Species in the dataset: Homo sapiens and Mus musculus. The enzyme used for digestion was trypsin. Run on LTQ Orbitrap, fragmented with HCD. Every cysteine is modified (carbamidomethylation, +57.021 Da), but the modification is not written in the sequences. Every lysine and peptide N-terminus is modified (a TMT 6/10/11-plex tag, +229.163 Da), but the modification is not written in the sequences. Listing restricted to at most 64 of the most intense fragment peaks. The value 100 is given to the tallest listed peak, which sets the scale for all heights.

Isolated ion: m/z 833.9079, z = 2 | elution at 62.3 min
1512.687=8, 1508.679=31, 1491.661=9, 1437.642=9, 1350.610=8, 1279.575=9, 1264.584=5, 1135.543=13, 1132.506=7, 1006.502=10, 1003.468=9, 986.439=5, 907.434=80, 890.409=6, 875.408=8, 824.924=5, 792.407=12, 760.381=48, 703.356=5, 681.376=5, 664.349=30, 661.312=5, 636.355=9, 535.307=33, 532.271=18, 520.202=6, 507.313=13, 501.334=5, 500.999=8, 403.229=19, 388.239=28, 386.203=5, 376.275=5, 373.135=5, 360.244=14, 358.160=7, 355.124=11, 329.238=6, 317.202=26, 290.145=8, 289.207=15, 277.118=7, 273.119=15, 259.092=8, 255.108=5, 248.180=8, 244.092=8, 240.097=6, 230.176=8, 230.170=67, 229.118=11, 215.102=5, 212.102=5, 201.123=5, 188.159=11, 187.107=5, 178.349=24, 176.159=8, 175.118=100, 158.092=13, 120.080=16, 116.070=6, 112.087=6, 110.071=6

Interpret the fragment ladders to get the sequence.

In neutral form, the 2+ precursor at m/z 833.9079 has a mass of 1665.801 Da.

With water plus a proton (19.018) as the starting point, the y ladder from the C-terminus reads:
y1 175.118: +156.100 = R
y2 290.145: +115.027 = D
y3 403.229: +113.084 = L/I
y4 532.271: +129.042 = E
y5 661.312: +129.041 = E
y6 760.381: +99.069 = V
y7 875.408: +115.027 = D
y8 1003.468: +128.060 = Q
y9 1132.506: +129.038 = E
y10 1279.575: +147.069 = F
y11 1350.610: +71.035 = A
From the last y ion to the intact peptide (MH+): 316.20 = S with the terminal +229.16

b ions in order from the N-terminus, measured from a proton (1.007):
b1 317.202: +316.195 = S with the terminal +229.16
b2 388.239: +71.037 = A
b3 535.307: +147.068 = F
b4 664.349: +129.042 = E
b5 792.407: +128.058 = Q
b6 907.434: +115.027 = D
b7 1006.502: +99.068 = V
b8 1135.543: +129.041 = E
b9 1264.584: +129.041 = E
How far from the last b ion to MH+ minus water? 384.21 = a stretch that the mass alone does not identify

It matches SAFEQDVEELDR, which is 1665.805 Da by calculation. Caveat: nothing in these steps tells L from I.

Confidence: 0.99
Explained peaks:
m/z 175.118: y1
m/z 290.145: y2
m/z 403.229: y3
m/z 532.271: y4
m/z 661.312: y5
m/z 760.381: y6
m/z 875.408: y7
m/z 1003.468: y8
m/z 1132.506: y9
m/z 1279.575: y10
m/z 1350.610: y11
m/z 317.202: b1
m/z 388.239: b2
m/z 535.307: b3
m/z 664.349: b4
m/z 792.407: b5
m/z 907.434: b6
m/z 1006.502: b7
m/z 1135.543: b8
m/z 1264.584: b9
m/z 158.092: y1-NH3
m/z 273.119: y2-NH3
m/z 386.203: y3-NH3
m/z 986.439: y8-NH3
m/z 890.409: b6-NH3
m/z 289.207: a1
m/z 360.244: a2
m/z 507.313: a3
m/z 636.355: a4
m/z 187.107: internal DV-CO
m/z 201.123: internal VE-CO
m/z 215.102: internal DV
m/z 229.118: internal VE
m/z 244.092: internal QD
m/z 259.092: internal EE
m/z 277.118: internal FE
m/z 355.124: internal EQD-H2O
m/z 358.160: internal VEE
m/z 373.135: internal EQD
m/z 520.202: internal FEQD
m/z 112.087: immonium R-NH3
m/z 120.080: immonium F
m/z 230.170: intact tag